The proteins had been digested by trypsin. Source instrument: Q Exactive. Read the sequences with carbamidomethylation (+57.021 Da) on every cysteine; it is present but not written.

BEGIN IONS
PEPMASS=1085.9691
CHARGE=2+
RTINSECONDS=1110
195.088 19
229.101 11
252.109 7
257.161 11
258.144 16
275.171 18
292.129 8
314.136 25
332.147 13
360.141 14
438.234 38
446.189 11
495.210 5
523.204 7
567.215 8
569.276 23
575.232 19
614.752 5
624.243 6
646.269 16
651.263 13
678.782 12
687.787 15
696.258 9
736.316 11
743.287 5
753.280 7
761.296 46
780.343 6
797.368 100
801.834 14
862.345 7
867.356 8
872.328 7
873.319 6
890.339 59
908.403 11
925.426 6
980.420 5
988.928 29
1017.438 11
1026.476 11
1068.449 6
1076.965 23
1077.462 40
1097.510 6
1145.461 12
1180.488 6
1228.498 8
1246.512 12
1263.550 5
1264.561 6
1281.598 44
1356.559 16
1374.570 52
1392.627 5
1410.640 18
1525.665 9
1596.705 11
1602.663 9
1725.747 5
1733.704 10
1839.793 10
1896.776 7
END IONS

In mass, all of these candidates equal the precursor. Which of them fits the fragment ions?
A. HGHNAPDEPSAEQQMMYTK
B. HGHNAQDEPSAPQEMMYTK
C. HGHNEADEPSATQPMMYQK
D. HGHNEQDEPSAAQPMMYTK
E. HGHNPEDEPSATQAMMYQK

Candidate C. Matched fragment ions of the b and y series: 7 for A, 7 for B, 32 for C, 9 for D and 16 for E.

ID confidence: 0.99
Peaks accounted for: 797.37 -> y6, 890.34 -> b8, 1374.57 -> b13, 761.30 -> b7, 1281.60 -> y11, 1077.46 -> parent-17^2, 438.23 -> y3, 988.93 -> y17^2, 314.14 -> b3-18, 1076.97 -> parent-18^2, 569.28 -> y4, 575.23 -> b5, 195.09 -> b2, 275.17 -> y2, 1410.64 -> y12, 258.14 -> y2-17, 1356.56 -> b13-18, 646.27 -> b6, 687.79 -> b13^2, 801.83 -> b15^2, 360.14 -> internal-PMM, 332.15 -> b3, 651.26 -> internal-PMMYQ, 1145.46 -> b11, 1246.51 -> b12, 678.78 -> b13-18^2, 446.19 -> b4, 908.40 -> y7-17, 1026.48 -> y8, 229.10 -> internal-PM, 257.16 -> y2-18, 1596.71 -> y14, 1017.44 -> y18^2, 736.32 -> b14^2, 1839.79 -> y16, 1733.70 -> b16, 1525.67 -> y13, 1602.66 -> b15, 292.13 -> internal-YQ, 1228.50 -> b12-18, 867.36 -> b16^2, 523.20 -> internal-PMMY, 252.11 -> internal-HN, 862.35 -> a8, 872.33 -> b8-18, 1896.78 -> b17, 873.32 -> b8-17, 1264.56 -> y11-17, 780.34 -> y6-17, 925.43 -> y7, 1097.51 -> y9, 614.75 -> b12-18^2, 980.42 -> y17-17^2, 1392.63 -> y12-18, 743.29 -> b7-18, 1725.75 -> y15